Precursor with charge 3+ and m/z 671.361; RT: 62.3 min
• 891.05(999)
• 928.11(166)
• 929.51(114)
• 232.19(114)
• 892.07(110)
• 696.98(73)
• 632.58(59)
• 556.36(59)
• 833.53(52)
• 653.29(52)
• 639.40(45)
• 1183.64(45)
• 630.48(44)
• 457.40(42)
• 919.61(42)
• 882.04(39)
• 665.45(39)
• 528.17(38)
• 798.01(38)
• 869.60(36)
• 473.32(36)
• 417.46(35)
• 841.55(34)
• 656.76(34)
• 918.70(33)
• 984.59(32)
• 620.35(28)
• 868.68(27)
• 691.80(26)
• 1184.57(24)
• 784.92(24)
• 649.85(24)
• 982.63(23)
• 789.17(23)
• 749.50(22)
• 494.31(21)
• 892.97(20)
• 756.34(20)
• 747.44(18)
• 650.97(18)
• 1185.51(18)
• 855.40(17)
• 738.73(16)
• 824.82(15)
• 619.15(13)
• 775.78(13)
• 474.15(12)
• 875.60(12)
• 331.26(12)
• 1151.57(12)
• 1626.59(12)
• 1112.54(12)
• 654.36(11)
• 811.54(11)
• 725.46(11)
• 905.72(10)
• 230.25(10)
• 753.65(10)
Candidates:
- [TMT6plex]-TLGEK[TMT6plex]FEETTADGR - 0.99
Formula: C81[13C]8H144N20[15N]2O30; Theoretical neutral mass: 2011.0628 Da; Share of listed intensity explained: 59%; Bond coverage: 11 of 13
Marked peaks:
• 891.05(999) [b12++]
• 928.11(166) [?]
• 929.51(114) [?]
• 232.19(114) [y2]
• 892.07(110) [?]
• 696.98(73) [b8++]
• 632.58(59) [b7++]
• 556.36(59) [?]
• 833.53(52) [b11++]
• 653.29(52) [?]
• 639.40(45) [?]
• 1183.64(45) [?]
• 630.48(44) [b4]
• 457.40(42) [?]
• 919.61(42) [b13++]
• 882.04(39) [b12-H2O++]
• 665.45(39) [parent-H2O+++]
• 528.17(38) [?]
• 798.01(38) [b10++]
• 869.60(36) [?]
• 473.32(36) [a3]
• 417.46(35) [?]
• 841.55(34) [y13++]
• 656.76(34) [?]
• 918.70(33) [?]
• 984.59(32) [?]
• 620.35(28) [y6]
• 868.68(27) [?]
• 691.80(26) [y10++]
• 1184.57(24) [?]
• 784.92(24) [y12++]
• 649.85(24) [?]
• 982.63(23) [?]
• 789.17(23) [b10-H2O++]
• 749.50(22) [y7]
• 494.31(21) [b5++]
• 892.97(20) [?]
• 756.34(20) [y11++]
• 747.44(18) [?]
• 650.97(18) [?]
• 1185.51(18) [?]
• 855.40(17) [?]
• 738.73(16) [?]
• 824.82(15) [?]
• 619.15(13) [?]
• 775.78(13) [?]
• 474.15(12) [?]
• 875.60(12) [?]
• 331.26(12) [b1]
• 1151.57(12) [?]
• 1626.59(12) [?]
• 1112.54(12) [?]
• 654.36(11) [?]
• 811.54(11) [?]
• 725.46(11) [?]
• 905.72(10) [?]
• 230.25(10) [?]
• 753.65(10) [?]

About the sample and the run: The biological source of the sample is Homo sapiens. The digestion used trypsin. How were the spectra acquired? On Orbitrap Fusion Lumos, using CID. Low-resolution MS/MS; allow 0.5 m/z on fragment masses.